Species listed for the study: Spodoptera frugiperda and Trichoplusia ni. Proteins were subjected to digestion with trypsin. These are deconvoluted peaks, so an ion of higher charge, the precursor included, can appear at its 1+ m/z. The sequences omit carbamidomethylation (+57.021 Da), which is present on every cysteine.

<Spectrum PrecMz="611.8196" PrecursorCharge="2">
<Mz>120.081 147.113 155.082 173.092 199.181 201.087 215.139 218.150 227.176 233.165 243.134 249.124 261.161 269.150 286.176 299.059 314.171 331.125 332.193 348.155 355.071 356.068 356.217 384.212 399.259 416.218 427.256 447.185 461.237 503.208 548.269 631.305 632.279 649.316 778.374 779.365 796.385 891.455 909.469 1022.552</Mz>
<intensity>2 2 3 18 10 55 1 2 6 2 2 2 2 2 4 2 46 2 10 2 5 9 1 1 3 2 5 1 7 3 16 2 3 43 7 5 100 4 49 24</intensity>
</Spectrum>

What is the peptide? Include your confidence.
AELLFTSENAK
Confidence in the match: high, 99%

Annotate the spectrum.
mz,ion
147.113,y1
218.150,y2
332.193,y3
461.237,y4
548.269,y5
649.316,y6
796.385,y7
909.469,y8
1022.552,y9
201.087,b2
314.171,b3
427.256,b4
891.455,b8
631.305,y6-H2O
778.374,y7-H2O
779.365,y7-NH3
173.092,a2
286.176,a3
399.259,a4
199.181,int LL-CO
215.139,int EL-CO
227.176,int LL
233.165,int LF-CO
243.134,int EL
249.124,int FT
261.161,int LF
331.125,int SEN
356.217,int ELL
120.081,Imm-F

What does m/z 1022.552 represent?
At m/z 1022.552 the ion is y9, which denotes the last 9 residues (LLFTSENAK), charge 1+.

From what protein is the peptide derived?
Uncharacterized protein LOC113492256 (LOC113492256, A0A7E5VB19, Trichoplusia ni), residues 101 to 111.